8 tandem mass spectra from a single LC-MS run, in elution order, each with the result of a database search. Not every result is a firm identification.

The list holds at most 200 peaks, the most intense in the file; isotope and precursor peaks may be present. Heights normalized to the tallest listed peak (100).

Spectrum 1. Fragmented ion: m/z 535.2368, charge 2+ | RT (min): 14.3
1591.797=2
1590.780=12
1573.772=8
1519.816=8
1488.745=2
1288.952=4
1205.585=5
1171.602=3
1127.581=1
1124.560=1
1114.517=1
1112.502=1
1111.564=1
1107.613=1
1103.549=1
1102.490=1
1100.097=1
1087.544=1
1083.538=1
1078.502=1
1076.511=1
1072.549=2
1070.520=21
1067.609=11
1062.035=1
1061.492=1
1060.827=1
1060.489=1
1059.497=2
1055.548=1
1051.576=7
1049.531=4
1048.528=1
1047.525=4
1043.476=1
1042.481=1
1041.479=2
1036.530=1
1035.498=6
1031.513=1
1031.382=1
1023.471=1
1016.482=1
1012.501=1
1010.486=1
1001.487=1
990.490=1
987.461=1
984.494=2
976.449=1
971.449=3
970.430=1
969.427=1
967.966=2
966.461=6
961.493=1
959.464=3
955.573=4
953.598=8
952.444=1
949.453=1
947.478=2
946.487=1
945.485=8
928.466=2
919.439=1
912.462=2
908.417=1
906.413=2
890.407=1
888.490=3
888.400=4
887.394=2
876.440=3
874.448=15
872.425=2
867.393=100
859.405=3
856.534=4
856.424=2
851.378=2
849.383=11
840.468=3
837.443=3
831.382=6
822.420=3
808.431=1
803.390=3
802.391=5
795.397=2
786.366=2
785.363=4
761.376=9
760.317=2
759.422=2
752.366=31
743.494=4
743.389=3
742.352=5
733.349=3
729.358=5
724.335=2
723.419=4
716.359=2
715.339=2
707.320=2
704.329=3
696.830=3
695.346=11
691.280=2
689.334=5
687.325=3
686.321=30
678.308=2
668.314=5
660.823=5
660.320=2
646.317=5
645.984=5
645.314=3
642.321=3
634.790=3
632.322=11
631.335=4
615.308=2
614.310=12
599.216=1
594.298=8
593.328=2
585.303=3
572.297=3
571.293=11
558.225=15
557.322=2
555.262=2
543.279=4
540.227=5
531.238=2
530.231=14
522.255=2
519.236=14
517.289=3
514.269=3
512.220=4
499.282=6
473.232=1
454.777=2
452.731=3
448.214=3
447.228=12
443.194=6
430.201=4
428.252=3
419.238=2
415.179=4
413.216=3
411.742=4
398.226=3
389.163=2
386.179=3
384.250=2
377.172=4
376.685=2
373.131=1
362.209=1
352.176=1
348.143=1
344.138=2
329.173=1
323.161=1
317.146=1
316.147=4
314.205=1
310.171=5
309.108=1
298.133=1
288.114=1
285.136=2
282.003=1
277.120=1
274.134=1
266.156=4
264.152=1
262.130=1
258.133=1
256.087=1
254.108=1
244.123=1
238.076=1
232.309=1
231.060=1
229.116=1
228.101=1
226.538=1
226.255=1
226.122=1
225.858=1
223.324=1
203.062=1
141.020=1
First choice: CVDGTFHKY
Posterior probability: 99%
Other possibilities: n/a
PTMs: none; Chemical formula: C48H68N12O14S; Monoisotopic mass: 1068.4699 Da; Mass error: -10.1 ppm; Residues the ladder does not order: none
Fragment assignments: 867.393 -> y7 | 752.366 -> y6 | 447.228 -> y3 | 849.383 -> y7-H2O | 695.346 -> y5 | 594.298 -> y4 | 443.194 -> internal-GTFH | 966.461 -> y8 | 310.171 -> y2 | 888.400 -> b8 | 430.201 -> y3-NH3 | 514.269 -> internal-TFHK | 386.179 -> internal-TFH | 376.685 -> y6²⁺

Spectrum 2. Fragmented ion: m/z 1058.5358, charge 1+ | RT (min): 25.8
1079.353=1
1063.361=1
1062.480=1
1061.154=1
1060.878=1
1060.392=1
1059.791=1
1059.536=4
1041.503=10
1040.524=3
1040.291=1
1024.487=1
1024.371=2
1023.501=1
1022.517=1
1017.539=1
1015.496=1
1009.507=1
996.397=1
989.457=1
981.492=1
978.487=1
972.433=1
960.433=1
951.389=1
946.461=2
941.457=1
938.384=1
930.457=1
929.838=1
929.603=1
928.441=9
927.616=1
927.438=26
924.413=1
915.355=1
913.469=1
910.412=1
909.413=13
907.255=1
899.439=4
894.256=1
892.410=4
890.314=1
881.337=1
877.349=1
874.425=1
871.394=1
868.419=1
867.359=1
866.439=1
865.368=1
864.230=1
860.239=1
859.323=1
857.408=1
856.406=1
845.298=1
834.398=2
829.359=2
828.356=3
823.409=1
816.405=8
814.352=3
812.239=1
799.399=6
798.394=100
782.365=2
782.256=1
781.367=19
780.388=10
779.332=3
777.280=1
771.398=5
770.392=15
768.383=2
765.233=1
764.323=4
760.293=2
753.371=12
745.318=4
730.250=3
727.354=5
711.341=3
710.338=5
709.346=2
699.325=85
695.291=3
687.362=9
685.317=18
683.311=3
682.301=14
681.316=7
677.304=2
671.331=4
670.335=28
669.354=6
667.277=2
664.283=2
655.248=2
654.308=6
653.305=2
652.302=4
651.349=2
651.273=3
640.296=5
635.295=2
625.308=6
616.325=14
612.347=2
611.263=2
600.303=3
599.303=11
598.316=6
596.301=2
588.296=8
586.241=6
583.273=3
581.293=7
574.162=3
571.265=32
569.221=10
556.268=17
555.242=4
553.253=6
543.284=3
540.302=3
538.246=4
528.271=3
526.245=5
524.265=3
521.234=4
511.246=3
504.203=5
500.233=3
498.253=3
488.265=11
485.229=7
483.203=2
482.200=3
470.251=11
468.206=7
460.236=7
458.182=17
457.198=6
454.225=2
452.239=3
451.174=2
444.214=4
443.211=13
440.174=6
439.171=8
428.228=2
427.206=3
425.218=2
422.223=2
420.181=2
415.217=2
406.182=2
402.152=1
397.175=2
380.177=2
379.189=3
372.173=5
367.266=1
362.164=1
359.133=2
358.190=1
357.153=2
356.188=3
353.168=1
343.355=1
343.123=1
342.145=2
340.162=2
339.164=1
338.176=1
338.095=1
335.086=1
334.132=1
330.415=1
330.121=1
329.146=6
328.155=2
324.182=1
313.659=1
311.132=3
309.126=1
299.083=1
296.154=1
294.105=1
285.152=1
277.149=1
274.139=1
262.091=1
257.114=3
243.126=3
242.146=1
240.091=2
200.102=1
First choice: LEEAQQVEL
Posterior probability: 99%
Other possibilities: n/a
PTMs: none; Chemical formula: C45H75N11O18; Monoisotopic mass: 1057.5292 Da; Mass error: -0.6 ppm; Residues the ladder does not order: L1-E2
Fragment assignments: 798.394 -> b7 | 699.325 -> b6 | 571.265 -> b5 | 670.335 -> y6-NH3 | 927.438 -> b8 | 781.367 -> b7-NH3 | 458.182 -> internal-EEAQ | 770.392 -> a7 | 616.325 -> y5 | 682.301 -> b6-NH3 | 909.413 -> b8-H2O | 443.211 -> b4 | 488.265 -> y4 | 470.251 -> y4-H2O | 599.303 -> y5-NH3 | 780.388 -> b7-H2O | 1041.503 -> prec-NH3 | 687.362 -> y6 | 928.441 -> b8 iso1 | 816.405 -> y7 | 681.316 -> b6-H2O | 485.229 -> internal-QQVE | 799.399 -> b7 iso1 | 553.253 -> b5-H2O | 457.198 -> internal-EAQQ | 669.354 -> y6-H2O | 598.316 -> y5-H2O | 329.146 -> internal-EAQ | 771.398 -> a7 iso1 | 372.173 -> b3 | 899.439 -> a8 | 671.331 -> a6 | 444.214 -> b4 iso1 | 356.188 -> internal-QQV | 1040.524 -> prec-H2O | 600.303 -> y5-NH3 iso1 | 311.132 -> internal-EAQ-H2O | 683.311 -> b6-NH3 iso1 | 328.155 -> internal-AQQ | 415.217 -> a4 | 782.365 -> b7-NH3 iso1 | 910.412 -> b8-H2O iso1 | 330.121 -> internal-EEA | 200.102 -> internal-AQ

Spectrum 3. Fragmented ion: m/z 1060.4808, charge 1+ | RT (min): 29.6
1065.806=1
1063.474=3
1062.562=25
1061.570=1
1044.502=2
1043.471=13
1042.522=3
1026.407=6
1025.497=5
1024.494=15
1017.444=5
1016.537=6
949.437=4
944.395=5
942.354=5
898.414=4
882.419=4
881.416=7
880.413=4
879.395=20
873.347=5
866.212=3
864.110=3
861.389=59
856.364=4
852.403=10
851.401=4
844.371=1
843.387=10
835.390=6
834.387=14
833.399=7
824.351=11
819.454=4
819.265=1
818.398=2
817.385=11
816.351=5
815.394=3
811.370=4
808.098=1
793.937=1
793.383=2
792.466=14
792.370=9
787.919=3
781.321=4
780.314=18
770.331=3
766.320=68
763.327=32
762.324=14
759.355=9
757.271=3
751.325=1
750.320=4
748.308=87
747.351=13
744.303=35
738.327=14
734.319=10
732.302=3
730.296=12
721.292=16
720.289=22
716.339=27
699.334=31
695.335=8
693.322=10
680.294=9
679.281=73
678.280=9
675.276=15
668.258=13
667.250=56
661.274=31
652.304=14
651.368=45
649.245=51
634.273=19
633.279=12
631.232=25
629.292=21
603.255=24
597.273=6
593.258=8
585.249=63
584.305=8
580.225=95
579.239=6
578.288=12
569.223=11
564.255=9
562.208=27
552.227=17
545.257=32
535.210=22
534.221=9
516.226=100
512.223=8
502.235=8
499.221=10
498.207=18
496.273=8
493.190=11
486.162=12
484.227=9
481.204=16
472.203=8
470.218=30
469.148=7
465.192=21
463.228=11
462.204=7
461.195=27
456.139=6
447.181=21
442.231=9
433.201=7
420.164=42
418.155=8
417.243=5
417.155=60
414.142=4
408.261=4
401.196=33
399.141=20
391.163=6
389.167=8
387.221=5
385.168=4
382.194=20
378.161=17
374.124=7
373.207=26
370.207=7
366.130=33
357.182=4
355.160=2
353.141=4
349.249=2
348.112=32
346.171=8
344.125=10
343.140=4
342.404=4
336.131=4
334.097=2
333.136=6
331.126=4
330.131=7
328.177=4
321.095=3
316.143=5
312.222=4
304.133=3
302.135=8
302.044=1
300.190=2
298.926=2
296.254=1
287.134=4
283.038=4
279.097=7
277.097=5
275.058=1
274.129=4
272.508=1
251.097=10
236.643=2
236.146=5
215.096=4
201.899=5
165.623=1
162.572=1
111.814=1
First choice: VSDVDYSLY
Posterior probability: 99%
Other possibilities: n/a
PTMs: none; Chemical formula: C48H69N9O18; Monoisotopic mass: 1059.4761 Da; Mass error: -2.4 ppm; Residues the ladder does not order: V1-D3
Fragment assignments: 516.226 -> b5 | 748.308 -> b7-H2O | 679.281 -> b6 | 766.320 -> b7 | 417.155 -> internal-SDVD | 861.389 -> b8-H2O | 401.196 -> b4 | 366.130 -> internal-DYS | 545.257 -> y4 | 348.112 -> internal-DYS-H2O | 661.274 -> b6-H2O | 373.207 -> a4 | 465.192 -> internal-VDYS | 382.194 -> y3 | 879.395 -> b8 | 498.207 -> b5-H2O | 378.161 -> internal-VDY | 738.327 -> a7 | 1043.471 -> prec-NH3 | 493.190 -> internal-DVDY | 759.355 -> y6 | 680.294 -> b6 iso1 | 302.135 -> b3 | 418.155 -> internal-SDVD iso1 | 330.131 -> internal-DVD | 880.413 -> b8 iso1 | 856.364 -> y7-H2O | 274.129 -> a3 | 851.401 -> a8

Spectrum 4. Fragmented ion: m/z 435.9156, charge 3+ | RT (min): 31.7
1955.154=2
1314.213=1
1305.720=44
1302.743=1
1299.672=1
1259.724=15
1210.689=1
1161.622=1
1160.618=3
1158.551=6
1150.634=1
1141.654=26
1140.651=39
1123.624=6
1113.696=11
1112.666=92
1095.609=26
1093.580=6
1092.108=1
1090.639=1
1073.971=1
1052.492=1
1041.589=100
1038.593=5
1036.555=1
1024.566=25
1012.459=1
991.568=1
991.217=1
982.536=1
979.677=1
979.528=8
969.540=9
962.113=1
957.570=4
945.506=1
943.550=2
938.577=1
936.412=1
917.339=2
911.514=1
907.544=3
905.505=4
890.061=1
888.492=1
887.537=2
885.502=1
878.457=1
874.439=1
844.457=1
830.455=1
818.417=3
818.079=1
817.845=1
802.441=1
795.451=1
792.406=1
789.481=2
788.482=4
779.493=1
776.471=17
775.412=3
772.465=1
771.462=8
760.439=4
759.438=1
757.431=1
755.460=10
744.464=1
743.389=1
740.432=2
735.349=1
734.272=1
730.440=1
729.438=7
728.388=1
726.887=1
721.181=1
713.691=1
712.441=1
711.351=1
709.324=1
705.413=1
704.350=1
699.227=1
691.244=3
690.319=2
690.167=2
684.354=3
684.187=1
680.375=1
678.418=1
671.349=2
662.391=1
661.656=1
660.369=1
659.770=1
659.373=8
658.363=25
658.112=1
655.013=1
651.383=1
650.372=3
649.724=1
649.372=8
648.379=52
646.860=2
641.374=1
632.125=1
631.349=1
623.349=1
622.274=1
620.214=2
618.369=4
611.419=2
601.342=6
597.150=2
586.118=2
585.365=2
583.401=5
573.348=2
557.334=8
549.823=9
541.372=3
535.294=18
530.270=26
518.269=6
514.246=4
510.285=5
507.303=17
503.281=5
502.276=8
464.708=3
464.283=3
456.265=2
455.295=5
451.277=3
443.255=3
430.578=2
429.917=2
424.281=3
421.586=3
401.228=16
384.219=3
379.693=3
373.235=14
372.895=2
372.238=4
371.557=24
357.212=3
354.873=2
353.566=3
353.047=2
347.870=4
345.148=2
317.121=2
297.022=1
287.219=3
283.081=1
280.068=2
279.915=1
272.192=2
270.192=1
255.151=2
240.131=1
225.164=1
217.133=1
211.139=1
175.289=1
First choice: RIMEKIRNVF
Posterior probability: 99%
Other possibilities: n/a
PTMs: none; Chemical formula: C58H100N18O14S; Monoisotopic mass: 1304.7387 Da; Mass error: -10.5 ppm; Residues the ladder does not order: R1-I2
Fragment assignments: 1041.589 -> b8 | 1112.666 -> a9 | 648.379 -> y5 | 1305.720 -> prec | 1140.651 -> b9 | 530.270 -> b4 | 1141.654 -> b9 iso1 | 1024.566 -> b8-NH3 | 658.363 -> b5 | 535.294 -> y4 | 776.471 -> y6 | 401.228 -> b3 | 373.235 -> a3 | 649.372 -> y5 iso1 | 659.373 -> b5 iso1 | 502.276 -> a4 | 771.462 -> b6 | 518.269 -> y4-NH3 | 1123.624 -> b9-NH3 | 503.281 -> a4 iso1 | 905.505 -> y7 | 464.283 -> b7²⁺ | 650.372 -> y5 iso2 | 429.917 -> prec-H2O³⁺ | 270.192 -> b2 | 772.465 -> b6 iso1 | 759.438 -> y6-NH3 | 1036.555 -> y8 | 660.369 -> b5 iso2 | 651.383 -> y5 iso3 | 888.492 -> y7-NH3 | 631.349 -> y5-NH3

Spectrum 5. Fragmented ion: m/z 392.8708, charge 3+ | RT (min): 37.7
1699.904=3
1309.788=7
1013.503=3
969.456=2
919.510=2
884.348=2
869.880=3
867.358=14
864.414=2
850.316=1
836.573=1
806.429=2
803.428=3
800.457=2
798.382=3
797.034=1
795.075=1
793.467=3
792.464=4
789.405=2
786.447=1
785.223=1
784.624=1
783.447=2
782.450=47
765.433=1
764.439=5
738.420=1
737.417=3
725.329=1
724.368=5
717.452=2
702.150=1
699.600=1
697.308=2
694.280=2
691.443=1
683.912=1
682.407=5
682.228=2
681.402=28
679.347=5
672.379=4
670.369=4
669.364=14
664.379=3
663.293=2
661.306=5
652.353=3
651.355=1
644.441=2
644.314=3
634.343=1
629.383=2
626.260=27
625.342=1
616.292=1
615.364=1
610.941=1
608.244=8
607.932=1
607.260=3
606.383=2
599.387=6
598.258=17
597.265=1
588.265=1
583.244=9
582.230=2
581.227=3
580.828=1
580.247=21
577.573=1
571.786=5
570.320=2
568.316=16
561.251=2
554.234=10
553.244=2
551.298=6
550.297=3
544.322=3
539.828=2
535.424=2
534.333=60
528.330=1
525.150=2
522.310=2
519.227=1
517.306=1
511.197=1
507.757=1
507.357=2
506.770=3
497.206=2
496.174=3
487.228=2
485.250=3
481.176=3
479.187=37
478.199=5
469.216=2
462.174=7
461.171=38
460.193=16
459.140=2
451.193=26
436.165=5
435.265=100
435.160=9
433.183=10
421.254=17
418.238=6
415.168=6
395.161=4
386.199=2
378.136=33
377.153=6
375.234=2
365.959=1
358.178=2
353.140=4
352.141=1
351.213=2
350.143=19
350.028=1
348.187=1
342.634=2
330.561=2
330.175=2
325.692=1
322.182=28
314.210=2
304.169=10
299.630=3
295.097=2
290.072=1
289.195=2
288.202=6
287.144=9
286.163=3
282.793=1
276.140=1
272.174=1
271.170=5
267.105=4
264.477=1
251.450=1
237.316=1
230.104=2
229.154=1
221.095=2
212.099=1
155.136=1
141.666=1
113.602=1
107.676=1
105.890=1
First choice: QEHTFVFRL
Posterior probability: 99%
Other possibilities: n/a
PTMs: none; Chemical formula: C55H81N15O14; Monoisotopic mass: 1175.6087 Da; Mass error: -15.4 ppm; Residues the ladder does not order: Q1-E2, R8-L9
Fragment assignments: 435.265 -> y3 | 534.333 -> y4 | 782.450 -> y6 | 479.187 -> b4-NH3 | 378.136 -> b3-NH3 | 681.402 -> y5 | 626.260 -> b5-NH3 | 304.169 -> internal-FR | 377.153 -> b3-H2O | 418.238 -> y3-NH3 | 288.202 -> y2 | 271.170 -> y2-NH3 | 478.199 -> b4-H2O | 764.439 -> y6-H2O | 682.407 -> y5 iso1 | 267.105 -> internal-EH | 395.161 -> b3 | 664.379 -> y5-NH3 | 485.250 -> internal-HTFV | 919.510 -> y7 | 783.447 -> y6 iso1 | 330.175 -> internal-TFV-H2O | 725.329 -> b6-NH3 | 272.174 -> y2-NH3 iso1 | 348.187 -> internal-TFV | 517.306 -> y4-NH3 | 765.433 -> y6-NH3

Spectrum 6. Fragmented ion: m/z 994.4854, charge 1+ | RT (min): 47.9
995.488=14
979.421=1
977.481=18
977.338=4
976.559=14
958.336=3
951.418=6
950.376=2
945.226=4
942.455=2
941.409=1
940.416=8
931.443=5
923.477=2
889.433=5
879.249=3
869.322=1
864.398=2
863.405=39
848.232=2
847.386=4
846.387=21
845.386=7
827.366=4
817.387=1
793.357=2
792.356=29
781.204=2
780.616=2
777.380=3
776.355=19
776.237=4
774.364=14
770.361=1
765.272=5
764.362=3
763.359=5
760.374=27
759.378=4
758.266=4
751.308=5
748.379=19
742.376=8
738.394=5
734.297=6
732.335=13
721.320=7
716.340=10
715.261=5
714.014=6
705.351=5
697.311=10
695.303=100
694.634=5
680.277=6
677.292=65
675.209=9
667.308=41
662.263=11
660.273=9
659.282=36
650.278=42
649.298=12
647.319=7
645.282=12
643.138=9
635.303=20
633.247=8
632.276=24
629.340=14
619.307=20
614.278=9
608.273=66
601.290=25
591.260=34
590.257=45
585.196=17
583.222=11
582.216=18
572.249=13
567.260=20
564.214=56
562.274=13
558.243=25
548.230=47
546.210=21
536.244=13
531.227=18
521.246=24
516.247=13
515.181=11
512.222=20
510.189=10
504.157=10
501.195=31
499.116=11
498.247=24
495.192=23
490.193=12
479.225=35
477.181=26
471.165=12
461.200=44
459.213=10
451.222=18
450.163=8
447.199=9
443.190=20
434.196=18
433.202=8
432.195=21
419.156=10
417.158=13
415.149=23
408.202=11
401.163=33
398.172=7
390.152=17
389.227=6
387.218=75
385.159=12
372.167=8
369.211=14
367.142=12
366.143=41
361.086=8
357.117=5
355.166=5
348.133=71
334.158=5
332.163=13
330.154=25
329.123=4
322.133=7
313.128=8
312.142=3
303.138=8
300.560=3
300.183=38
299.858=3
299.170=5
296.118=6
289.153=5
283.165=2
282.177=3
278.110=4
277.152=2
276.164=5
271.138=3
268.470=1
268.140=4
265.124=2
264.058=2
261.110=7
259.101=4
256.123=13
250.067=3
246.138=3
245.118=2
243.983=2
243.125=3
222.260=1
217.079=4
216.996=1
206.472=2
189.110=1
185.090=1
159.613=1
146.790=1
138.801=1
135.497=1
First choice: FSMLESPAL
Posterior probability: 99%
Other possibilities: n/a
PTMs: none; Chemical formula: C45H71N9O14S; Monoisotopic mass: 993.4841 Da; Mass error: -6.0 ppm; Residues the ladder does not order: F1-S2
Fragment assignments: 695.303 -> b6 | 387.218 -> y4 | 608.273 -> b5 | 677.292 -> b6-H2O | 590.257 -> b5-H2O | 461.200 -> b4-H2O | 667.308 -> a6 | 366.143 -> b3 | 863.405 -> b8 | 300.183 -> y3 | 479.225 -> b4 | 591.260 -> b5-H2O iso1 | 792.356 -> b7 | 760.374 -> y7 | 498.247 -> y5-H2O | 977.481 -> prec-NH3 | 369.211 -> y4-H2O | 629.340 -> y6 | 774.364 -> b7-H2O | 332.163 -> internal-SML | 256.123 -> internal-SPA | 516.247 -> y5 | 367.142 -> b3 iso1 | 742.376 -> y7-H2O | 845.386 -> b8-H2O | 764.362 -> a7 | 282.177 -> y3-H2O | 864.398 -> b8 iso1 | 793.357 -> b7 iso1

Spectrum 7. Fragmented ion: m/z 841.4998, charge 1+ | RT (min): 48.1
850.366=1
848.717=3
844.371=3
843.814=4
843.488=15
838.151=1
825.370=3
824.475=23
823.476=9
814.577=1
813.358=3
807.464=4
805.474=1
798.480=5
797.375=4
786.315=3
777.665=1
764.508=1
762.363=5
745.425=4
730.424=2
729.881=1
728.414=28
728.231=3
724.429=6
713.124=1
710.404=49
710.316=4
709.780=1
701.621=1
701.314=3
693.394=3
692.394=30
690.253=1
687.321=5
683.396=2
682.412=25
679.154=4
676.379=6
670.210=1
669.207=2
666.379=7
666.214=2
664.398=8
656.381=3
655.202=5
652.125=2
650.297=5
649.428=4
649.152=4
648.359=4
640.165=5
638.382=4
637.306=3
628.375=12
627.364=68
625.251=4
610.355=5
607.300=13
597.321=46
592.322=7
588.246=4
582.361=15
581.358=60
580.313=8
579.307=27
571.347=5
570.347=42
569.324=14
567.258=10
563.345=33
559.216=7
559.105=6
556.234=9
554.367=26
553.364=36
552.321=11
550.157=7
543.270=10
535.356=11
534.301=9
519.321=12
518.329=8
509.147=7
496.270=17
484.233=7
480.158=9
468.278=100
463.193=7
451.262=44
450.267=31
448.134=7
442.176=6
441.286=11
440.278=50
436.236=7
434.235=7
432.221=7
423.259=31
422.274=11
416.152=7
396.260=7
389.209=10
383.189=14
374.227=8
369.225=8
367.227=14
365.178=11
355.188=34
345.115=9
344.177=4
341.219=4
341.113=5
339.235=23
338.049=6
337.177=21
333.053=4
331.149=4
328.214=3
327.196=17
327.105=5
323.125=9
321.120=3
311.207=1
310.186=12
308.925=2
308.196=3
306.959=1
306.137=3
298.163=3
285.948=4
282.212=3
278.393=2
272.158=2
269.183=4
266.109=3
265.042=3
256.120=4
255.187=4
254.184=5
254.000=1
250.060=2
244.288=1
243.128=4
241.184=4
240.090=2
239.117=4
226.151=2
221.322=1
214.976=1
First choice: LTGPVLEL
Posterior probability: 70%
Other possibilities: IASPVELL, probability 15%; LPKELEL, probability 10%
Fragment assignments for the first candidate: 468.278 -> b5 | 627.364 -> y6 | 581.358 -> b6 | 440.278 -> a5 | 710.404 -> b7 | 570.347 -> y5 | 553.364 -> a6 | 563.345 -> b6-H2O | 450.267 -> b5-H2O | 692.394 -> b7-H2O | 728.414 -> y7 | 554.367 -> a6 iso1 | 682.412 -> a7 | 824.475 -> prec-NH3 | 582.361 -> b6 iso1 | 367.227 -> internal-GPVL | 628.375 -> y6 iso1 | 441.286 -> a5 iso1 | 374.227 -> y3 | 571.347 -> y5 iso1 | 243.128 -> y2-H2O | 693.394 -> b7-H2O iso1 | 272.158 -> b3

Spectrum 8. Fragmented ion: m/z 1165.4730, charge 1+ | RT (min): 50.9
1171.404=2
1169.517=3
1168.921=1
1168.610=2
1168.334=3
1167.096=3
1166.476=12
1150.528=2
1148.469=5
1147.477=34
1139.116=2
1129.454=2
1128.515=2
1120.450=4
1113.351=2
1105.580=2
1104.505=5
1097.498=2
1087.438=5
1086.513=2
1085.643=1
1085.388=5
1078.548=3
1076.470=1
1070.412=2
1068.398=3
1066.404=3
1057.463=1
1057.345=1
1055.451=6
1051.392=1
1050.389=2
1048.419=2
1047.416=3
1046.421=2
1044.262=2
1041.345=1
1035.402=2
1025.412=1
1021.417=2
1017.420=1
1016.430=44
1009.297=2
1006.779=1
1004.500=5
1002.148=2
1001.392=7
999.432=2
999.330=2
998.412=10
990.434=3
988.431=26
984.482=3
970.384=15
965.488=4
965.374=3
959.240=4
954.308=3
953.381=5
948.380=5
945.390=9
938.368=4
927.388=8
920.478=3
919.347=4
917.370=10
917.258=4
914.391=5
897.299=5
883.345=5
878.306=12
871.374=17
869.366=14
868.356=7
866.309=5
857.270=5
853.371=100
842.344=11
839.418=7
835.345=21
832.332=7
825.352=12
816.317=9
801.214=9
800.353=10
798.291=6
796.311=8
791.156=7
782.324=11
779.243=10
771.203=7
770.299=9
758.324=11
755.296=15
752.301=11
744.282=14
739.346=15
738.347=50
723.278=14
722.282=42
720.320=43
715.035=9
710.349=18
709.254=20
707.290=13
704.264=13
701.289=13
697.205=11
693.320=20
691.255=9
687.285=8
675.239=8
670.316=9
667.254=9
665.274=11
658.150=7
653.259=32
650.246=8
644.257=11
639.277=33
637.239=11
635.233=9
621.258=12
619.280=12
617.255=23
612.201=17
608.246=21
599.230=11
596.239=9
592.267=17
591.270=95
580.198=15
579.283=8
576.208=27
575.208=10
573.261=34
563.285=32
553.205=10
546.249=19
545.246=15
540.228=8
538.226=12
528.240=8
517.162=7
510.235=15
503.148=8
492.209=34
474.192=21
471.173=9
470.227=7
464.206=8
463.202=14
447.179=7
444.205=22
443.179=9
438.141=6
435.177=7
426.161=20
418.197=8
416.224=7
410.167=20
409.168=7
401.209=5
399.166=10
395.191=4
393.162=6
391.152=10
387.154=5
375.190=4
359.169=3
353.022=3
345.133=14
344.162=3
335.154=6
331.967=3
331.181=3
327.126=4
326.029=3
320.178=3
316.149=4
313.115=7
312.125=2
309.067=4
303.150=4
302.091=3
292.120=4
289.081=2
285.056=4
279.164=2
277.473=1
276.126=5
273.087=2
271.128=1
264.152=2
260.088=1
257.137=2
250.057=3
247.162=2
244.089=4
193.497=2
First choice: VTDGAFFDYM
Posterior probability: 99%
Other possibilities: n/a
PTMs: none; Chemical formula: C54H72N10O17S; Monoisotopic mass: 1164.4798 Da; Mass error: -12.0 ppm; Residues the ladder does not order: G4-A5
Fragment assignments: 853.371 -> b8 | 591.270 -> b6 | 738.347 -> b7 | 1016.430 -> b9 | 720.320 -> b7-H2O | 722.282 -> y5 | 573.261 -> b6-H2O | 1147.477 -> prec-H2O | 563.285 -> a6 | 988.431 -> a9 | 444.205 -> b5 | 835.345 -> b8-H2O | 410.167 -> internal-FFD | 426.161 -> internal-FDY | 710.349 -> a7 | 592.267 -> b6 iso1 | 739.346 -> b7 iso1 | 345.133 -> internal-TDGA | 723.278 -> y5 iso1 | 704.264 -> y5-H2O | 391.152 -> internal-DGAF | 998.412 -> b9-H2O | 575.208 -> y4 | 832.332 -> y7-H2O | 313.115 -> y2 | 1148.469 -> prec-H2O iso1 | 316.149 -> b3 | 244.089 -> internal-DGA | 1066.404 -> y9 | 965.374 -> y8 | 999.432 -> b9-H2O iso1 | 1017.420 -> b9 iso1

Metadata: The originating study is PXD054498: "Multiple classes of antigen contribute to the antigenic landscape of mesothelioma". Source organism: Homo sapiens. The study maps the HLA class I immunopeptidome of mesothelioma to find candidate vaccine antigens such as cancer-testis antigens, endogenous retrovirus peptides and modified peptides. This deposit holds four pleural effusion cell samples, one per patient with epithelioid mesothelioma, each analysed once; there is no control group. Sample details: material: pleural effusion cells; clinical group: epithelioid malignant pleural mesothelioma; extract: HLA class I peptides (W6/32 immunoprecipitation). Which protease was used? None; the peptides were measured undigested. Instrument of acquisition: Bruker Daltonics timsTOF series.